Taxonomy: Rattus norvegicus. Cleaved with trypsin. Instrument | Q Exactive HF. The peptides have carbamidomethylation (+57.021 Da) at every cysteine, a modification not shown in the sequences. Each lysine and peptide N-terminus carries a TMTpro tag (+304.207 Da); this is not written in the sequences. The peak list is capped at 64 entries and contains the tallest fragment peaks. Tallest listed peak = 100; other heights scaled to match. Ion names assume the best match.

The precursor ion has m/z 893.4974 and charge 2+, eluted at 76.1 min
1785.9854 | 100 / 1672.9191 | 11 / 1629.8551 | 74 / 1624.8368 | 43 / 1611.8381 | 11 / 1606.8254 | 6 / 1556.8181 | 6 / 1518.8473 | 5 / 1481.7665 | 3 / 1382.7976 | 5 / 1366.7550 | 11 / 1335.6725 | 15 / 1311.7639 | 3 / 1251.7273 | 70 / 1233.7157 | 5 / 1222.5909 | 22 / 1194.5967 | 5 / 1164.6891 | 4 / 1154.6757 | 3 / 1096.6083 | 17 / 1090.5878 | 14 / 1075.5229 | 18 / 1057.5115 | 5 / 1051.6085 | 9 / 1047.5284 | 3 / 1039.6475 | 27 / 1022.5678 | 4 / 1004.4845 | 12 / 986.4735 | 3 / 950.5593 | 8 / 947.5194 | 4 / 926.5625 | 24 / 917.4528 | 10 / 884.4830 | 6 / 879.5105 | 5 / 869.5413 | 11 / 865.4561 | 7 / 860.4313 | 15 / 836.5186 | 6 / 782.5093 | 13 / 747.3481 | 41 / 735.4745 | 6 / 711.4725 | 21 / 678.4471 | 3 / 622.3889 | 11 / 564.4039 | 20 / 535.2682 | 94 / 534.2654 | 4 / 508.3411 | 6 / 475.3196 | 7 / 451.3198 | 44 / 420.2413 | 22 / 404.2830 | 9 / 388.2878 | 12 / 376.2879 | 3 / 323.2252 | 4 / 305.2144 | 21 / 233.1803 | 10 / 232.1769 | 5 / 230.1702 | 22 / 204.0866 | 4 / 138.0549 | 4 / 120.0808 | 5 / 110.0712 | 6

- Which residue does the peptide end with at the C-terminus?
  K, that is, lysine.

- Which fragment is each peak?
  * 120.08 = imm F
* 305.21 = tag ion
* 420.24 = b1
* 451.32 = y1
* 535.27 = b2
* 564.40 = y2
* 711.47 = y3
* 747.35 = b4
* 782.51 = y4
* 860.43 = b5
* 869.54 = y5
* 917.45 = b6
* 926.56 = y6
* 986.47 = b7-H2O
* 1004.48 = b7
* 1039.65 = y7
* 1047.53 = a8
* 1057.51 = b8-H2O
* 1075.52 = b8
* 1154.68 = y8
* 1194.60 = a9
* 1222.59 = b9
* 1233.72 = y9-H2O
* 1251.73 = y9
* 1335.67 = b10
* 1366.76 = y10
* 1785.99 = p

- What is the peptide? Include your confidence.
  DDPDLGSAFLK (0.99)
Probable second peptide in the scan: VAFITGGGTGLGK/2 at m/z 893.54, with b2 475.32, y2 508.34, b3 622.39, y4 678.45, b4 735.47, b5 836.52, b7 950.56, y9 1051.61, y10 1164.69, y11 1311.76, y12 1382.80